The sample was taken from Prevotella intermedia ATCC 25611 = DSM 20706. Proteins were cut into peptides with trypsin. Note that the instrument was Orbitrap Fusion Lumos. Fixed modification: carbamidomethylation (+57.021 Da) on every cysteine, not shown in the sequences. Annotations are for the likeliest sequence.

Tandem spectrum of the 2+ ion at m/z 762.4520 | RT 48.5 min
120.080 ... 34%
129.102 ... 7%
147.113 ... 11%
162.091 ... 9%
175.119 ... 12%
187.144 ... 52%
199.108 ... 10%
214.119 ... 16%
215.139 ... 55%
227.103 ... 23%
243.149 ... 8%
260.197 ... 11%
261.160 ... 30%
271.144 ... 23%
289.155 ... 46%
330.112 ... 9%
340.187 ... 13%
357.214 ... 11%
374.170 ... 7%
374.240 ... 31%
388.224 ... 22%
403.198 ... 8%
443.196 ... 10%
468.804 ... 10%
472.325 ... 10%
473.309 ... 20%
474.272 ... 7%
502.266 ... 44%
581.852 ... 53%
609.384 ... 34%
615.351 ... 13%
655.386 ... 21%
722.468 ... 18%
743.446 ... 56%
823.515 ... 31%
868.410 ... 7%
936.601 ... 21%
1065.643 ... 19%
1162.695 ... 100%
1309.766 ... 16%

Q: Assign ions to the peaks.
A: 175.119 = y1 +R, 472.325 = y4 +ALI, 609.384 = y5 +H, 722.468 = y6 +I, 823.515 = y7 +T, 936.601 = y8 +L, 468.804 = y8^2, 1065.643 = y9 +E, 1162.695 = y10 +P, 581.852 = y10^2, 1309.766 = y11 +F, 655.386 = y11^2, 215.139 = b2 +TL, 187.144 = a2, 199.108 = internal PE-CO, 227.103 = internal PE, 261.160 = internal LF, 340.187 = internal PEL, 374.170 = internal FPE, 120.080 = imm. F

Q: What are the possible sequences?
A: TLFPELTIHALIR
Conf.: 99%

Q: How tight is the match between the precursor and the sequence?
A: Expected m/z 762.4509; deviation +1.5 ppm.

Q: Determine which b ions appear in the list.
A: b2.

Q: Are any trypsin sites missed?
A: The peptide contains none.

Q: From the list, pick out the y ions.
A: y1, y4, y5, y6, y7, y8, y9, y10 and y11.